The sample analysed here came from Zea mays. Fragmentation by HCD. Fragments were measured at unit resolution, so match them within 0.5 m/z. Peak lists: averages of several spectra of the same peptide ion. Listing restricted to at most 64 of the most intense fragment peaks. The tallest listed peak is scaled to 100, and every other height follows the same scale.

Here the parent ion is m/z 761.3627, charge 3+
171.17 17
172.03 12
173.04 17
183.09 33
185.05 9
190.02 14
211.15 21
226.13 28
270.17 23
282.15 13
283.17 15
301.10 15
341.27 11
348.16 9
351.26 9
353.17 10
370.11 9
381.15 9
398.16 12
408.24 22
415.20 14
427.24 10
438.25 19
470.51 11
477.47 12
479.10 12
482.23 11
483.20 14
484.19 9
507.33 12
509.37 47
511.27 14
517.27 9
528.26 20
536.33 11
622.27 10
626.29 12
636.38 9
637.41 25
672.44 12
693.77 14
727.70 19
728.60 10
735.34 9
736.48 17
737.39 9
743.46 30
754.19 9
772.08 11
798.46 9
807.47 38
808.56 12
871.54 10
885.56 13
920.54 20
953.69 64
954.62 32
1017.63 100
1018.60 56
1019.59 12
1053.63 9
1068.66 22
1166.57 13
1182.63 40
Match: DGQNLDSS[Phospho]PTAVPLAVTM[Oxidation]NKK
Assignment confidence: 90%
Next best: DGQNLDS[Phospho]SPTAVPLAVTM[Oxidation]NKK, 5%
Same sequence; the site is what is uncertain.
Modifications: phosphorylation on S8 and oxidation on M18; Chemical formula: C92H157N26O37PS; Theoretical neutral mass: 2281.0661 Da; Bond coverage: 12 of 20
Assigned peaks for the first candidate: b2 at 173.04; b3-H2O at 283.17; b3 at 301.10; b4-NH3 at 398.16; b4 at 415.20; y9²⁺ at 509.37; b5-NH3 at 511.27; b5 at 528.26; y4 at 536.33; b6-NH3 at 626.29; y5 at 637.41; y6 at 736.48; y6 iso1 at 737.39; y7 at 807.47; y7 iso1 at 808.56; y17-H3PO4²⁺ at 885.56; y8 at 920.54; y9 at 1017.63; y9 iso1 at 1018.60; b20²⁺ at 1068.66; b11 at 1166.57